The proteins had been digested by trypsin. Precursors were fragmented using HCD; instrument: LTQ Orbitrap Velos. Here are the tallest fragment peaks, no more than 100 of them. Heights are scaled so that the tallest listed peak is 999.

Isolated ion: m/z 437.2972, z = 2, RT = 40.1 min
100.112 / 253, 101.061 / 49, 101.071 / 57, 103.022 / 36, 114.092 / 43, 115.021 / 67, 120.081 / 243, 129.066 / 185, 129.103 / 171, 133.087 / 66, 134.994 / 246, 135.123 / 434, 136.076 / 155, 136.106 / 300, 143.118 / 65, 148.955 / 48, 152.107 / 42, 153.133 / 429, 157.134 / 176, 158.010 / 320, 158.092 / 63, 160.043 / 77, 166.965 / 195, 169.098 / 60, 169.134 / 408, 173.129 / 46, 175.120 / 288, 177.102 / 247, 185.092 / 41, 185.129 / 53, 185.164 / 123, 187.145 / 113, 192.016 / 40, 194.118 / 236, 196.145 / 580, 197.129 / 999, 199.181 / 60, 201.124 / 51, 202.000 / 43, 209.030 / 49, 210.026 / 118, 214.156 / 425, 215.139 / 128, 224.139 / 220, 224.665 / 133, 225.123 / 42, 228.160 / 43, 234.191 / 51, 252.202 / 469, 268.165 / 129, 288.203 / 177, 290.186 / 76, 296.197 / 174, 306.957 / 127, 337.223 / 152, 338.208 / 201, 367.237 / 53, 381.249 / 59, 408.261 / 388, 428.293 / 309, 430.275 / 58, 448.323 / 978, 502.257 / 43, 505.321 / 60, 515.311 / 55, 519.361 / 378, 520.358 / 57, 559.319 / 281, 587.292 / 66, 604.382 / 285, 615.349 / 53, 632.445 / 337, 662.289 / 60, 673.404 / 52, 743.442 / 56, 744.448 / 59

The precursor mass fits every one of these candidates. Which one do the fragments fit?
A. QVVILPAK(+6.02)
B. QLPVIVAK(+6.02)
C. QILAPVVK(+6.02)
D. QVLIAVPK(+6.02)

Choice C, QILAPVVK(+6.02).

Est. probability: 0.95
Marked peaks: 101.071 (a1), 135.123 (y1-H2O), 136.106 (y1-NH3), 153.133 (y1), 214.156 (a2), 224.139 (b2-H2O), 224.665 (y4++), 225.123 (b2-NH3), 234.191 (y2-H2O), 252.202 (y2), 268.165 (internal APV), 296.197 (internal PVV), 337.223 (b3-H2O), 338.208 (b3-NH3), 367.237 (internal APVV), 381.249 (internal LAPV), 408.261 (b4-H2O), 428.293 (precursor-H2O++), 448.323 (y4), 519.361 (y5), 604.382 (b6-H2O), 632.445 (y6)